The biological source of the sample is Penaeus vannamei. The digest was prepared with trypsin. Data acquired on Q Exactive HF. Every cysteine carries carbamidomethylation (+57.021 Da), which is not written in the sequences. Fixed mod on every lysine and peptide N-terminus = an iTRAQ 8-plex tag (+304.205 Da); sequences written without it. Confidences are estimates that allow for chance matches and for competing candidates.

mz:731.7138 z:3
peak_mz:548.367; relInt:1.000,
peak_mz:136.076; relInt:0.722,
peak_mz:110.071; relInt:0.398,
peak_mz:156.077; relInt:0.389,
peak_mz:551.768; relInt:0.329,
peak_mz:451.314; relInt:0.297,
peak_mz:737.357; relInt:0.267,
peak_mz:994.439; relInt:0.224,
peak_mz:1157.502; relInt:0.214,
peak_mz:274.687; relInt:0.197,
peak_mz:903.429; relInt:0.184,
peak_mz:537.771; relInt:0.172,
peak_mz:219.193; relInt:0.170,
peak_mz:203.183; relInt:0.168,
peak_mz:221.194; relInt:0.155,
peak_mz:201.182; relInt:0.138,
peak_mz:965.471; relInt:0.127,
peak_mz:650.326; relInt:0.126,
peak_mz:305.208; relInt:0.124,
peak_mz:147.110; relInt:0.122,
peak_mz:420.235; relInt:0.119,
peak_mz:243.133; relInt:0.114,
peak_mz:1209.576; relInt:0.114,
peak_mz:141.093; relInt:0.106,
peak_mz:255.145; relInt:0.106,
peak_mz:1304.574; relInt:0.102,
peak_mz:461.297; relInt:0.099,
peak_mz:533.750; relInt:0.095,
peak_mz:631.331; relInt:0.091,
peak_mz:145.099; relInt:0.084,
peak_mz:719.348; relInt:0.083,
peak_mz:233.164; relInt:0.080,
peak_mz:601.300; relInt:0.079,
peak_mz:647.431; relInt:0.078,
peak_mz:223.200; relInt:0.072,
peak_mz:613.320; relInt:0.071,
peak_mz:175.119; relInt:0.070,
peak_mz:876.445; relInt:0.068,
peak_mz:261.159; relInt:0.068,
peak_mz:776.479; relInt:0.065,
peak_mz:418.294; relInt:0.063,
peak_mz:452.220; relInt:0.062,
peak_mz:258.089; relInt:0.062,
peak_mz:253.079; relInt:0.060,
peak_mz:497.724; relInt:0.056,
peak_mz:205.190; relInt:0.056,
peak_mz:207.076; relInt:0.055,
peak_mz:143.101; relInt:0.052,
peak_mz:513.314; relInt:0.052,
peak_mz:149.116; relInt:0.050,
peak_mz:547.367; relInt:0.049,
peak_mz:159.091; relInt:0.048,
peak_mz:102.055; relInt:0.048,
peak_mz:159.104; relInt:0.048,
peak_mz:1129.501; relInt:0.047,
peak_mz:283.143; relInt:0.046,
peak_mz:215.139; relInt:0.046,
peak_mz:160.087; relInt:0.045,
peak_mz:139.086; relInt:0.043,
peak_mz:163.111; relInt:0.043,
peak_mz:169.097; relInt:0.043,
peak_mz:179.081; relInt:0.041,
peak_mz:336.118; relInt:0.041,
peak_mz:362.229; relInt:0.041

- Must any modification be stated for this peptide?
  No.

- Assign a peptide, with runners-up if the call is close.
  DTESPCYFLEVPK
Confidence: high

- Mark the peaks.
  y2: 548.367
Y immonium: 136.076
y1: 451.314
b4: 737.357
b6: 994.439
b7: 1157.502
y2++: 274.687
b3: 650.326
intact tag: 305.208
b1: 420.235
int(LE): 243.133
b8: 1304.574
b4-H2O: 719.348
int(FL-CO): 233.164
y3: 647.431
int(FL): 261.159
y4: 776.479
int(PC): 258.089
E immonium: 102.055
a7: 1129.501
int(LE-CO): 215.139

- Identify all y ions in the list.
  y1, y2, y3 and y4.

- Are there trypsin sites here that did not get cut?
  It has none.

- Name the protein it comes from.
  Uncharacterized protein (C7M84_000986, A0A423TV32), residues 135 to 147.

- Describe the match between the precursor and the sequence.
  The computed m/z is 731.7168; the error is therefore -4.1 ppm.